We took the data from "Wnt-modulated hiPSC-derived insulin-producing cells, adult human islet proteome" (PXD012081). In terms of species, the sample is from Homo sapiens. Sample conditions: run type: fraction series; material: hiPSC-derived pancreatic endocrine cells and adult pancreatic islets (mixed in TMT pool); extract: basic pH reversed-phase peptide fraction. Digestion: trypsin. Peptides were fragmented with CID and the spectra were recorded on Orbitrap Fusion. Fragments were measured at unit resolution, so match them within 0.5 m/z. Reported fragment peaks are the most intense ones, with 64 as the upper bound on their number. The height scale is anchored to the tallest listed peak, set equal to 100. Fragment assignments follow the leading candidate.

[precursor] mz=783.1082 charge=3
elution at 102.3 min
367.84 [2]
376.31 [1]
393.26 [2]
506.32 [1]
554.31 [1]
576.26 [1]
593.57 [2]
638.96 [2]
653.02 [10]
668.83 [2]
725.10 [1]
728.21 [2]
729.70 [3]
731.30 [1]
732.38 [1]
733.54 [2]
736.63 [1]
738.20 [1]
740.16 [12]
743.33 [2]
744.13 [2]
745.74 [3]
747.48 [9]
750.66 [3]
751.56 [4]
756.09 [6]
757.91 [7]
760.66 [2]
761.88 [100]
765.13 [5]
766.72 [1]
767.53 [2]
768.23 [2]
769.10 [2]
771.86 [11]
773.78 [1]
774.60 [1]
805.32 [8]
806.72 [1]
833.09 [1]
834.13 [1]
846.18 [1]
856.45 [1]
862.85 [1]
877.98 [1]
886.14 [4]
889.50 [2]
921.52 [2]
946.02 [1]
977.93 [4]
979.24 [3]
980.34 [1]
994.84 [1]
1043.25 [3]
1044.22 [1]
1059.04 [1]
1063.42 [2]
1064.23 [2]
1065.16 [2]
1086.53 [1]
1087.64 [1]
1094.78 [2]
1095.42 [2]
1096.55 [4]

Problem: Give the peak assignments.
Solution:
  653.02 b8(2+)
  757.91 b10(2+)
  771.86 y12(2+)
  805.32 b5

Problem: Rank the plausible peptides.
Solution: (tmt)-YISPDAAK(tmt)PIPITEAM(ox)R (99%)

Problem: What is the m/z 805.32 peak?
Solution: At m/z 805.32: b5, corresponding to the first 5 residues (YISPD), charge 1+.

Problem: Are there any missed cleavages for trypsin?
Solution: No.

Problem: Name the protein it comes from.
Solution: A-kinase anchor protein 10, mitochondrial (AKAP10, O43572), residues 305 to 321.

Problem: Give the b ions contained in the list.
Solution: b5, b8 and b10.